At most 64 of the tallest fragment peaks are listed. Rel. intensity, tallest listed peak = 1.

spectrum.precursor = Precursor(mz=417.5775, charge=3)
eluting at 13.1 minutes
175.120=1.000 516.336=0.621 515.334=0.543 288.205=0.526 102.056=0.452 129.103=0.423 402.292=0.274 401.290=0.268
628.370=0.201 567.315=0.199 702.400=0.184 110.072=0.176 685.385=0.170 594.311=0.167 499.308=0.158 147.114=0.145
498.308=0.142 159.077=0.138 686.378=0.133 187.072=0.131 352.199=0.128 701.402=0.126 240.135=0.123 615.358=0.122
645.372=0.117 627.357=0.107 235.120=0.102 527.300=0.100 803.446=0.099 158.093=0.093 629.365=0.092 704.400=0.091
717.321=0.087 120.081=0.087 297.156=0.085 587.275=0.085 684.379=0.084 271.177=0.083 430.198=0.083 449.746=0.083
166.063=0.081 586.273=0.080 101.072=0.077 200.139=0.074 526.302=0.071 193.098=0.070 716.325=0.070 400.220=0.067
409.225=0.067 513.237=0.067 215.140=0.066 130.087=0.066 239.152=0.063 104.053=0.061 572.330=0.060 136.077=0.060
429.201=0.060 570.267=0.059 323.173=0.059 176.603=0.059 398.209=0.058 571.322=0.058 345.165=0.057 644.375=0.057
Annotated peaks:
m/z 147.11: y1+ +K
m/z 567.32: y5+
m/z 571.32: b6+
m/z 129.10: y1-H2O+
m/z 130.09: y1-NH3+
m/z 101.07: Q immonium
m/z 136.08: Y immonium
Assignment: KVGGQTISYGLK
Posterior probability: 0.90
Modified residues: none | Molecular formula: C56H95N15O17 | Intensity explained: 11% | Bond coverage: 3 of 11 | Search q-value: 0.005 | Source protein: Basic membrane protein (DEACI_0588, A0A8S0XX55) | Protein's organism: Acididesulfobacillus acetoxydans | Precursor neutral mass: 1249.711 Da | Residues the ladder does not order: K1-T6, S8-L11

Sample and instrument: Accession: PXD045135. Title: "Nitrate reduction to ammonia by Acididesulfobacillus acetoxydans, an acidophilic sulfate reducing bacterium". Biological source: Acididesulfobacillus acetoxydans. The sample: strain: DSM 29876; material: cells; medium: anoxic basal medium with glycerol and yeast extract; time: mid-exponential phase; treatment: nitrate as electron acceptor (20 mM nitrate). Enzyme: trypsin. The instrument in this experiment was Orbitrap Exploris 480; ions were fragmented by HCD.